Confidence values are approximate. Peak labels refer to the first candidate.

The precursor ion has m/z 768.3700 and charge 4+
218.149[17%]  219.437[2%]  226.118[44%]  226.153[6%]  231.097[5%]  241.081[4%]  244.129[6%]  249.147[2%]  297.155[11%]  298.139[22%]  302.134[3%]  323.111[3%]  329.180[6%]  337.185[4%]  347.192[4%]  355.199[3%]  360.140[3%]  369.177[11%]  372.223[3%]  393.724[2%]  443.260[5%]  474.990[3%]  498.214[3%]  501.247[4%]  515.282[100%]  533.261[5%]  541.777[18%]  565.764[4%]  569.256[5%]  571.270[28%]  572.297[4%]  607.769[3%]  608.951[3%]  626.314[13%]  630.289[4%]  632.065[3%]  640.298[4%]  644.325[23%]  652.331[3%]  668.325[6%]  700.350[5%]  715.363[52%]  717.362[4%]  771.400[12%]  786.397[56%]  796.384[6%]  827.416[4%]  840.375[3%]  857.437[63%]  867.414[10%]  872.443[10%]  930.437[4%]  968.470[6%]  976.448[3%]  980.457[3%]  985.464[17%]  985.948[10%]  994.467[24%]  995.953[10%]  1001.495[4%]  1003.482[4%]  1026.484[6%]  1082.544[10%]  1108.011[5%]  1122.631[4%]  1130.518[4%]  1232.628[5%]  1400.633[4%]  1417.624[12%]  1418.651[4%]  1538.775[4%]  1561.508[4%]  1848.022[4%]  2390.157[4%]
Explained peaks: 218.149 y2 +AK, 347.192 y3 +E, 515.282 y5 +PA, 644.325 y6 +E, 715.363 y7 +A, 786.397 y8 +A, 857.437 y9 +A, 1082.544 y11 +PQ, 541.777 y11++, 985.464 y29+++, 244.129 b2 +DK, 372.223 b3 +K, 443.260 b4 +A, 572.297 b5 +E, 700.350 b7 +GA, 771.400 b8 +A, 872.443 b9 +T, 1001.495 b10 +E, 501.247 b10++, 1130.518 b11 +E, 565.764 b11++, 630.289 b12++ +E, 1417.624 b14 +GT, 994.467 b19++, 329.180 y3-H2O, 626.314 y6-H2O, 968.470 y10-NH3, 533.261 y11-NH3++, 1026.484 y20-NH3++, 226.118 b2-H2O, 355.199 b3-NH3, 1400.633 b14-NH3, 985.948 b19-NH3++, 226.153 int(PK), 231.097 int(TE), 297.155 int(PQA), 298.139 int(AEP), 302.134 int(ATE), 360.140 int(TEE), 369.177 int(AAEP), 571.270 int(PKESE), 668.325 int(PKESEP)
Leading candidate: DKKAEGAATEEEGTPKESEPQAAAEPAEAK at M+1 [0.90]
Modified residues: none | Monoisotopic mass: 3068.4422 Da | Protein match: Brain acid soluble protein 1 (BASP1, P80723) | Protein positions: 23-52 | Measured neutral mass: 3069.451 Da (M+1 peak) | Order taken from the database: G6-A7, G13-T14, P15-E19, P20-Q21, P26-A27, A29-K30

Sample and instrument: The biological source of the sample is Homo sapiens. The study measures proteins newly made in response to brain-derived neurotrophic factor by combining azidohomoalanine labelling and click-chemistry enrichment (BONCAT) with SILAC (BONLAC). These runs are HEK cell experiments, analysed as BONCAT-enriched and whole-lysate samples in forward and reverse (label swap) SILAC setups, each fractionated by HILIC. Sample conditions: material: cultured cells; fraction: HILIC fraction 14. Protease used: trypsin. Acquired with HCD fragmentation.